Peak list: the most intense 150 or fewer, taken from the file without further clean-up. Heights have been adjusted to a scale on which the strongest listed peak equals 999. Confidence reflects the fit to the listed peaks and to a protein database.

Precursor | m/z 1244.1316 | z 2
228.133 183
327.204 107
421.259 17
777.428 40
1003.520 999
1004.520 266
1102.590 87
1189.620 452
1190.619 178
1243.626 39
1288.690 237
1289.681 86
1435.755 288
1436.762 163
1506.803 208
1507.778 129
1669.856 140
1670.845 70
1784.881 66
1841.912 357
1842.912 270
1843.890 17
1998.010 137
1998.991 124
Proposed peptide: LNVYGVGDYAFVSVPEGEGIVFR [almost certain]
Modifications: none | Molecular formula: C116H171N27O34 | Calculated mass: 2486.2482 Da | Intensity explained: 90% | Cleavages seen: 14 of 22 | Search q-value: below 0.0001 | Protein match: Uncharacterized protein (PP_2223, Q88KR7) | Protein positions: 109-131 | Neutral mass: 2486.249 Da | Order not fixed by the main ion series: L1-N2, G5-V6, P15-E16, G17-I20, V21-R23
Annotated peaks:
ion	m/z
b2	228.133
b3	327.204
y3	421.259
y7	777.428
y9	1003.520
y9 M+1	1004.520
y10	1102.590
y11	1189.620
y11 M+1	1190.619
y12	1288.690
y13	1435.755
y13 M+1	1436.762
y14	1506.803
y15	1669.856
y16	1784.881
y17	1841.912
y17 M+1	1842.912
y19	1998.010

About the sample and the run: The sample was taken from Pseudomonas putida KT2440. The sample: strain: PaW85 (KT2440 isogenic); material: whole cells; genotype: truA deletion; medium: M9 glucose + casamino acids; time: mid-log phase. Peptides were produced with trypsin as the protease. Data acquired on LTQ Orbitrap XL.